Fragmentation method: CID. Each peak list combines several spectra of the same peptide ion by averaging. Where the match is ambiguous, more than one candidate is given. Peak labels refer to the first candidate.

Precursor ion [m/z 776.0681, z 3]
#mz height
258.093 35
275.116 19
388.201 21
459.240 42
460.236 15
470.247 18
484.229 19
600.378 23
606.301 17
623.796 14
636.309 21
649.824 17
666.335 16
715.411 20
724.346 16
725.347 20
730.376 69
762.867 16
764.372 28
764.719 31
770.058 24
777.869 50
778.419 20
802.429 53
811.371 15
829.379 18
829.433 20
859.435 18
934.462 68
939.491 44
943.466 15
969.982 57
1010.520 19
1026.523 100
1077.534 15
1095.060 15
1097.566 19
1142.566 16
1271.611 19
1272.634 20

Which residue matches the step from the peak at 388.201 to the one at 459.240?
Gap: 71.039 | Match: alanine (A) | Residue mass: 71.037

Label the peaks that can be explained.
600.378 = y5 | 715.411 = y6 | 802.429 = y7 | 939.491 = y8 | 470.247 = y8++ | 1010.520 = y9 | 1097.566 = y10 | 1271.611 = y12 | 636.309 = y12++ | 934.462 = y18++ | 969.982 = y19++ | 1026.523 = y20++ | 1095.060 = y21++ | 730.376 = y21+++ | 275.116 = b2 | 388.201 = b3 | 459.240 = b4 | 829.379 = b8 | 1142.566 = b11 | 762.867 = b15++ | 724.346 = b7-H2O | 811.371 = b8-H2O | 606.301 = b12-H2O++ | 649.824 = b13-H2O++ | 770.058 = parent-H2O+++ | 484.229 = PDASL internal | 460.236 = b4 13C | 1272.634 = y12 13C

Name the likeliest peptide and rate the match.
HHLAPDASLLSSSAHSDLLQAR
Confidence: 0.99